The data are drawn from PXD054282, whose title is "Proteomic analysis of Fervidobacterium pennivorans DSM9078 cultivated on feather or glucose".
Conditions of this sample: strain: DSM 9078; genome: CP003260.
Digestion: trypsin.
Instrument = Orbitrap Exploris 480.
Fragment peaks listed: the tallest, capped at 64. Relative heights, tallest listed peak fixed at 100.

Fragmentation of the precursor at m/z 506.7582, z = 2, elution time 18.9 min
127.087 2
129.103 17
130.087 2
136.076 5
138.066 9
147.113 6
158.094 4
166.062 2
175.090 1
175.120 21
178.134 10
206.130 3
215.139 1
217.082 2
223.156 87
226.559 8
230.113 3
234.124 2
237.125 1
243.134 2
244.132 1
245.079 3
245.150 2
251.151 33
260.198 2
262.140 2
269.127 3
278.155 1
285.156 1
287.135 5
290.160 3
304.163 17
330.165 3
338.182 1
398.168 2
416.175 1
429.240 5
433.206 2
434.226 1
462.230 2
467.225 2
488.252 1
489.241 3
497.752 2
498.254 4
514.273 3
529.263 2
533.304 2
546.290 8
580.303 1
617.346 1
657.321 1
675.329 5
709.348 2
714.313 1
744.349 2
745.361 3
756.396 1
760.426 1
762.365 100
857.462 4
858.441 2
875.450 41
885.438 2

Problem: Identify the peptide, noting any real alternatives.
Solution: HISELEER - confident, 99%

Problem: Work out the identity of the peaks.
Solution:
* 175.120 = y(1)
* 304.163 = y(2)
* 433.206 = y(3)
* 546.290 = y(4)
* 675.329 = y(5)
* 762.365 = y(6)
* 875.450 = y(7)
* 251.151 = b(2)
* 338.182 = b(3)
* 467.225 = b(4)
* 580.303 = b(5)
* 709.348 = b(6)
* 158.094 = y(1)-NH3
* 287.135 = y(2)-NH3
* 416.175 = y(3)-NH3
* 529.263 = y(4)-NH3
* 657.321 = y(5)-H2O
* 744.349 = y(6)-H2O
* 223.156 = a(2)
* 497.752 = parent-H2O^2+
* 215.139 = internal-EL-CO
* 217.082 = internal-SE
* 243.134 = internal-EL
* 330.165 = internal-ISE

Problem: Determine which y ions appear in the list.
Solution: y1, y2, y3, y4, y5, y6 and y7.

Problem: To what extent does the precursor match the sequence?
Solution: m/z calculated: 506.7565. Resulting error: +3.3 ppm.

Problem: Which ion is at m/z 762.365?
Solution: The signal at m/z 762.365 is annotated y(6): the last 6 residues (SELEER), charge 1+.

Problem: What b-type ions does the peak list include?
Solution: b2, b3, b4, b5 and b6.